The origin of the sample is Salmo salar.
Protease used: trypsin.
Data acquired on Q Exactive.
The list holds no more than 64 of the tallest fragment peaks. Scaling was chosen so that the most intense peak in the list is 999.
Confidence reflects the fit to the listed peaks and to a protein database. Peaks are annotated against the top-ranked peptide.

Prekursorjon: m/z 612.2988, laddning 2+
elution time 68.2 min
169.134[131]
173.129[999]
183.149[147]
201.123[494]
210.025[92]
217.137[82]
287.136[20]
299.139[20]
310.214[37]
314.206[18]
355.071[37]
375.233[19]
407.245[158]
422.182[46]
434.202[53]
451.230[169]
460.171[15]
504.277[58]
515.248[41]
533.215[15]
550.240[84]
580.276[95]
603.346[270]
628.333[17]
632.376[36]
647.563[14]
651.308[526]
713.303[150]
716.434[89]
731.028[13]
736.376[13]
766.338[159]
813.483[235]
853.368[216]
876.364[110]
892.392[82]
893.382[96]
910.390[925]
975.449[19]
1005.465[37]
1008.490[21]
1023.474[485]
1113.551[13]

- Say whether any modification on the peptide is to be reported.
  No reportable modification.

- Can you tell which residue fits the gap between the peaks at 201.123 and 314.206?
  The gap is 113.083, which matches leucine or isoleucine (L/I), residue mass 113.084.

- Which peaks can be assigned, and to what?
  451.230 = y3+ +FER; 580.276 = y4+ +E; 651.308 = y5+ +A; 766.338 = y6+ +D; 853.368 = y7+ +S; 910.390 = y8+ +G; 1023.474 = y9+ +L; 201.123 = b2+ +SL; 314.206 = b3+ +L; 287.136 = y2-NH3+; 434.202 = y3-NH3+; 1005.465 = y9-H2O+; 173.129 = a2+

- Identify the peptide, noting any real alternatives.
  SLLGSDAEFER [0.99]

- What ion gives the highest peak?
  The peak at m/z 173.129 comes from a2+, that is, the first 2 residues (SL), charge 1+, minus CO.

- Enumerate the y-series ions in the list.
  y3, y4, y5, y6, y7, y8 and y9.

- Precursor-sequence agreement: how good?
  The calculated m/z equals 612.2988; accordingly, the error equals +0.1 ppm.

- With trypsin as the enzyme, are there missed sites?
  Count: 0.